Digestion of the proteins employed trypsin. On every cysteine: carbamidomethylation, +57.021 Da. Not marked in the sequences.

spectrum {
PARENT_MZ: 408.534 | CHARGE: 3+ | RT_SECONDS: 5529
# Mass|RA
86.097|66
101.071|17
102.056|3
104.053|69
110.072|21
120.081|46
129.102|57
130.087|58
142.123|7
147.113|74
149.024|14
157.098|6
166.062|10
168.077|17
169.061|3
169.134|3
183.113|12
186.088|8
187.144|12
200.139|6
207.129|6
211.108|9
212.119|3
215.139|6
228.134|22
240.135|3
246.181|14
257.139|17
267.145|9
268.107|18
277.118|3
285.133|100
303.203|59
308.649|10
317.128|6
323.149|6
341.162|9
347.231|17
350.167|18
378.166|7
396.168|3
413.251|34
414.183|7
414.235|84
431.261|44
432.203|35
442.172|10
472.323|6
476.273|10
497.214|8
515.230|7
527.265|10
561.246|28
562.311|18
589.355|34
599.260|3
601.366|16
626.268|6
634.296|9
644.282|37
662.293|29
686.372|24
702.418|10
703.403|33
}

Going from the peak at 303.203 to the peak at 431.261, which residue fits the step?
The interval measures 128.058 and matches glutamine (Q), residue mass 128.059.

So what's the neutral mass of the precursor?
1222.580 Da, found by subtracting 1.00728 from the m/z and multiplying the difference by 3.

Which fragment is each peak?
y1 +K at 147.113 | y2 +V at 246.181 | y3 +G at 303.203 | y4 +Q at 431.261 | b2 +FH at 285.133 | b3 +F at 432.203 | b4 +E at 561.246 | b5 +T at 662.293 | y1-H2O at 129.102 | y1-NH3 at 130.087 | y4-H2O at 413.251 | y4-NH3 at 414.235 | b5-H2O at 644.282 | a2 at 257.139 | a5 at 634.296 | int GV at 157.098 | int QG at 186.088 | int FE at 277.118 | int MQG at 317.128 | int FET at 378.166 | imm Q at 101.071 | imm E at 102.056 | imm M at 104.053 | imm H at 110.072 | imm F at 120.081

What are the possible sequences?
1. FHFETMQGVK (confidence 0.99)

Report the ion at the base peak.
m/z 285.133 is identified as b2, representing the first 2 residues (FH), charge 1+.